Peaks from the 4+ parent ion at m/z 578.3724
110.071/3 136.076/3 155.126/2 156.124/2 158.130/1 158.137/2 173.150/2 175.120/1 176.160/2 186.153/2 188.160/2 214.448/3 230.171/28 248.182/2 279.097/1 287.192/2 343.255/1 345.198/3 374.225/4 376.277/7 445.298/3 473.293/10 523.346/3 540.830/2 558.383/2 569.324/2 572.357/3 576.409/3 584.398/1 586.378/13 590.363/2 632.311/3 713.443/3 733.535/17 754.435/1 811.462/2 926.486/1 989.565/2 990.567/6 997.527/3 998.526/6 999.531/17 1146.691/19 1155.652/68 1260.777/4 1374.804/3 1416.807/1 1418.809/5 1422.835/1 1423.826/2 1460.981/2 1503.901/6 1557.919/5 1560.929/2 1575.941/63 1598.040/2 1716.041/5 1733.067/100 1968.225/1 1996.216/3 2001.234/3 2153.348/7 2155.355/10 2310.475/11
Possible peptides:
1. (+229.16)-ILQEHEQIK(+229.16)K(+229.16)K(+229.16) [probable]
Elemental formula: C94[13C]16H188N22[15N]4O26 | Precursor error: -0.1 ppm | Intensity explained: 16% | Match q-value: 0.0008 | Protein match: Eukaryotic translation initiation factor 3 subunit A (EIF3A, Q14152) | Location: 624-634 | Protein's organism: Homo sapiens | Neutral mass: 2309.460 Da | Order not shown by the fragments: L2-Q3, E6-K9
Ion assignments:
376.277,y1
733.535,y2
1460.981,y6
1598.040,y7
1968.225,y10
343.255,b1
584.398,b3
713.443,b4
1560.929,b9-NH3
2310.475,prec
110.071,immonium H
230.171,intact tag

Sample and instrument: The sample derives from Homo sapiens. Peptides were produced with trypsin as the protease. Instrument of acquisition: Q Exactive HF-X. Processing: isotope clusters collapsed and converted to charge 1; other peaks left as measured.